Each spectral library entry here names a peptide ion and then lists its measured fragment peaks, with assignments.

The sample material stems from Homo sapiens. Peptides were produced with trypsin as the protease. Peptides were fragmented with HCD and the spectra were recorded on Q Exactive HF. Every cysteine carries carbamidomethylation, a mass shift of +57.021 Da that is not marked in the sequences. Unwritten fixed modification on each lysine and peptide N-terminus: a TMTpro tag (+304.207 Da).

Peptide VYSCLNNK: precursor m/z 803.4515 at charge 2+
1451.7766   684; 1450.7748   388; 1445.7565   767
1444.7590   523; 1434.7509   151; 1433.7588   115
1429.7107   54; 1427.7352   194; 1381.7704   44
1376.7201   76; 1373.7191   52; 1317.7902   42
1316.7701   60; 1301.6901   94; 1212.6130   61
1202.6146   263 y7; 1185.5908   78 y7-NH3; 1173.5831   85
1155.5804   165 b7; 1056.5742   46; 1042.5275   60
1041.5493   151; 1039.5538   210 y6; 972.4884   58
971.4991   94; 952.5211   167 y5; 927.4939   202 b5
899.4976   45 a5; 878.4113   55; 836.4836   44
814.4110   299 b4; 794.9351   62 precursor-NH3++; 792.4910   127 y4
786.4155   118 a4; 771.4598   58; 751.4022   60
739.4634   65; 723.4030   48; 679.4072   326 y3
662.3781   66 y3-NH3; 654.3769   151 b3; 567.3474   307 b2
565.3645   279 y2; 539.3521   45 a2; 505.2873   59
451.3208   482 y1; 411.1323   44 YSC internal; 404.2833   1000 b1
394.2550   91; 393.2498   58; 388.2881   261
376.2882   424 a1; 362.2351   52; 305.2147   670 cleaved tag
251.2042   47; 248.1941   42; 233.1807   449
232.1774   60; 230.1705   400; 215.2192   61
215.2049   44; 179.1699   84; 173.1501   74
136.0760   43 Y immonium
Confidence in the match: 99%

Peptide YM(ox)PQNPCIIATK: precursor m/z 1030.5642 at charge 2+
1842.0060   145; 1841.0094   100; 1835.9886   132
1834.9916   59; 1528.8480   66 y11-CH4SO; 1445.8114   196 y10
1444.7695   67 b10-CH4SO; 1437.7233   36 b9; 1373.7238   98 b9-CH4SO
1324.6431   46 b8; 1260.6404   85 b8-CH4SO; 1232.6409   44
1220.7040   125 y8; 1211.5505   51 b7; 1147.5563   91 b7-CH4SO
1106.6581   661 y7; 1088.6461   50 y7-H2O; 1009.6067   57 y6
998.5640   292 precursor-CH4SO++; 990.0500   56; 966.6315   84
954.4697   314 b5; 952.5378   41; 926.4761   47 a5
890.4709   482 b5-CH4SO; 862.4770   72; 849.5734   133 y5
845.4499   41; 840.4254   114 b4; 823.4177   38
812.4310   39 a4; 776.4279   214 b4-CH4SO; 748.4323   77
736.4901   418 y4; 710.3297   75 PQNPCI internal; 682.3347   38
623.4058   751 y3; 615.3142   650 b2; 605.3953   41 y3-H2O
597.2464   47 PQNPC internal; 555.2963   44 PCIIA internal; 552.3677   532 y2
551.3159   584 b2-CH4SO; 523.3206   61; 507.3271   46
485.2181   45 NPCI internal; 484.2586   71 PCII internal; 468.2784   1000 b1
451.3206   488 y1; 440.2833   553 a1; 423.1991   42
417.2421   41; 388.2882   74; 371.1751   136 PCI internal
340.1619   190 PQN internal; 305.2147   280 cleaved tag; 258.0911   130 PC internal
233.1806   161; 232.1770   55; 230.1706   264
226.1189   77 PQ internal; 213.2220   44; 179.1702   37
173.1500   44
Confidence in the match: 99%

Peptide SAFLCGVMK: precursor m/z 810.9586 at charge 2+
1467.7976   1000; 1466.7964   800; 1465.7924   189
1461.7743   643; 1460.7788   516; 1449.7800   61
1448.7878   56; 1404.7637   49; 1398.7748   69
1392.7579   130; 1389.7554   53; 1317.7100   118
1231.6710   93; 1230.6793   93; 1171.6008   194
1159.6403   115; 1041.6096   136; 1040.5679   321
1039.5531   231 b7; 1012.5669   320; 1011.5669   178 y6
941.4938   232 b6 isotope; 940.4888   225 b6; 899.4887   325
898.4794   218 y5; 884.4728   211; 883.4655   132 b5
856.4709   103; 793.4568   50; 779.9584   128
760.4439   54; 758.5117   102; 758.4391   66
749.4017   54; 738.4531   268 y4; 723.4370   331 b4
695.4404   90 a4; 681.4302   103 y3; 650.4255   83
649.4248   70; 632.4329   59; 610.3533   566 b3
582.3611   718 y2; 581.3610   156; 538.3540   75
534.3585   48; 468.2792   226; 463.2843   363 b2
451.3207   677 y1; 440.2831   49; 435.2896   125 a2
392.2469   446 b1; 364.2529   62 a1; 317.1296   50 CGV internal
305.2149   422 cleaved tag; 303.2752   54; 248.1942   60
233.1806   340; 232.1773   88; 230.1705   469
213.1351   294; 179.1702   80; 173.1499   85
110.0718   52
Confidence in the match: 99%

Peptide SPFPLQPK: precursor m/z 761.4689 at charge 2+
1367.8206   115; 1366.8195   108; 1361.8005   207
1360.7991   175; 1343.7828   20; 1217.7288   23
1130.6918   90 y7; 1033.6382   23 y6; 974.5651   215 b6
970.5645   24; 946.5715   49 a6; 918.5353   51
886.5698   251 y5; 869.5457   27 y5-NH3; 863.5329   41
846.5048   130 b5; 819.4630   68; 818.5143   53 a5
752.4655   23 precursor-H2O++; 748.4315   36; 731.4526   19
725.4333   34; 676.4330   64 y3; 659.4060   128 y3-NH3
658.4219   61 y3-H2O; 636.3685   352 b3; 608.3733   137 a3
605.3951   129; 583.3244   43 PFPLQ internal; 572.3733   22
552.3685   23; 548.3735   1000 y2; 547.3705   27
531.2937   23; 501.3358   21; 491.3158   29
472.2924   21; 455.2660   22 PFPL internal; 451.3203   176 y1
443.7879   27 y5++; 427.2995   35; 418.2990   20
392.2466   562 b1; 391.2433   21; 388.2877   55
387.2367   46; 376.2533   25; 374.2352   31
364.2516   103 a1; 348.2572   21; 342.1816   22 PFP internal
339.2029   119 PLQ internal; 305.2146   168 cleaved tag; 245.1287   37 PF internal
233.1804   143; 230.1705   101; 228.1707   20
217.1338   25 PF-CO internal; 211.1444   41 PL internal; 183.1494   36 PL-CO internal
179.1699   33; 173.1500   23; 110.0717   25
101.0715   26 Q immonium
Confidence in the match: 99%

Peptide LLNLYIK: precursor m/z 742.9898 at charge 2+
1330.8546   308; 1329.8549   236; 1324.8361   590
1323.8356   438; 1312.8270   44; 1306.8174   80
1252.7982   57; 1180.7638   69; 1093.5975   46
1067.6804   159 y6; 1052.6699   28; 1034.6610   241 b6
954.5996   148 y5; 921.5753   481 b5; 907.5425   30
904.5481   42 b5-NH3; 893.5809   134 a5; 874.5254   31
840.5533   158 y4; 794.4648   31; 774.5437   34
761.4388   31; 758.5109   559 b4; 737.4562   29
734.4832   46 precursor-NH3++; 730.5168   120 a4; 727.4690   434 y3
715.5334   66; 712.3670   32; 645.4269   647 b3
630.4439   33; 622.3921   39; 617.4316   51 a3
592.3646   28; 581.3293   30; 564.4050   464 y2
531.3837   410 b2; 504.2849   41 LNLY internal; 503.3881   51 a2
475.3223   38; 452.2845   37; 451.3206   916 y1
418.2990   1000 b1; 409.2840   37; 404.2835   34
391.1980   54 NLY internal; 390.3040   377 a1; 388.2887   104
341.2190   75 LNL internal; 321.2260   38; 310.2132   34
305.2148   485 cleaved tag; 304.2310   38; 290.1846   39
251.2045   38; 233.1807   382; 232.1774   30
230.1707   222; 228.1349   70 LN internal; 211.1447   44
179.1702   96; 173.1498   57; 136.0762   71 Y immonium
110.0719   49
Confidence in the match: 99%